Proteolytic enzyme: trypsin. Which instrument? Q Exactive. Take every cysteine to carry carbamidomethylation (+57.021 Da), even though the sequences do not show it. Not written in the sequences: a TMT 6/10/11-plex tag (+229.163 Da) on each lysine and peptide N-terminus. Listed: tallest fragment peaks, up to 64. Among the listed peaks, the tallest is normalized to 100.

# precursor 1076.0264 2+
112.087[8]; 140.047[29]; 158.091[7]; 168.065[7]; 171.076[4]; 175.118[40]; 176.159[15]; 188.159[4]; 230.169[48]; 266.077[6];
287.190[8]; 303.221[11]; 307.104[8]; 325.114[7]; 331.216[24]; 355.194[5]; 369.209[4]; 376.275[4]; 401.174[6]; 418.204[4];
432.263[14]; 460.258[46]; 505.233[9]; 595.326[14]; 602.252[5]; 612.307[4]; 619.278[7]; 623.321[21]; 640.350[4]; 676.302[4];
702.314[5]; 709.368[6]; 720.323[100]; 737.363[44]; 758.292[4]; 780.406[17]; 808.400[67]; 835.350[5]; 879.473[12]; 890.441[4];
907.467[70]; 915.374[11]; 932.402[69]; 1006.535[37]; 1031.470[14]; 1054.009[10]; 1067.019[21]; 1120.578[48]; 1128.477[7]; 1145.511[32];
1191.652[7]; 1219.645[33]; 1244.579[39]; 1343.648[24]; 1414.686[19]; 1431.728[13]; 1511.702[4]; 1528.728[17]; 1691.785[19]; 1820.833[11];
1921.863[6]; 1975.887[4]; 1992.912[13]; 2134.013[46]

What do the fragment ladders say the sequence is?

Precursor m/z 1076.0264 at 2+ works out to 2150.038 Da neutral mass.

The y ladder begins at 19.018 (water plus a proton) and is read from the C-terminus:
y1 175.118: +156.100 = R
y3 418.204: +243.086 = maybe D + Q, or E + N, or G + W; order not shown
y4 505.233: +87.029 = S
y5 619.278: +114.045 = N
y6 720.323: +101.045 = T
y7 835.350: +115.027 = D
y8 932.402: +97.052 = P
y9 1031.470: +99.068 = V
y10 1145.511: +114.041 = N
y11 1244.579: +99.068 = V
y12 1343.648: +99.069 = V
y13 1414.686: +71.038 = A
y14 1528.728: +114.042 = N
y15 1691.785: +163.057 = Y
y16 1820.833: +129.048 = E
From the end of the y ladder to the whole peptide (MH+): 330.21 = T with the terminal +229.16

b series, reading in from the N-terminus, initial value a proton (1.007):
b1 331.216: +330.209 = T with the terminal +229.16
b2 460.258: +129.042 = E
b3 623.321: +163.063 = Y
b4 737.363: +114.042 = N
b5 808.400: +71.037 = A
b6 907.467: +99.067 = V
b7 1006.535: +99.068 = V
b8 1120.578: +114.043 = N
b9 1219.645: +99.067 = V
b11 1431.728: +212.083 = maybe D + P; order not shown

So far the sequence reads TEYNAVVNVPDTNS<gap 243.086>R, with masses in place of the unread parts.

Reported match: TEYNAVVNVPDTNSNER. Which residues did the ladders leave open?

- NE: calculated 243.086, observed 243.086
Peptide mass: 2150.044 Da (calculated).

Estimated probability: 99%
Marked peaks: 112.09 [imm(R-NH3)], 158.09 [y1-NH3], 175.12 [y1], 230.17 [whole tag], 303.22 [a1], 331.22 [b1], 401.17 [y3-NH3], 418.20 [y3], 432.26 [a2], 460.26 [b2], 505.23 [y4], 595.33 [a3], 602.25 [y5-NH3], 619.28 [y5], 623.32 [b3], 702.31 [y6-H2O], 709.37 [a4], 720.32 [y6], 737.36 [b4], 780.41 [a5], 808.40 [b5], 835.35 [y7], 879.47 [a6], 890.44 [b6-NH3], 907.47 [b6], 915.37 [y8-NH3], 932.40 [y8], 1006.54 [b7], 1031.47 [y9], 1067.02 [p-H2O^2], 1120.58 [b8], 1128.48 [y10-NH3], 1145.51 [y10], 1191.65 [a9], 1219.65 [b9], 1244.58 [y11], 1343.65 [y12], 1414.69 [y13], 1431.73 [b11], 1511.70 [y14-NH3], 1528.73 [y14], 1691.79 [y15], 1820.83 [y16]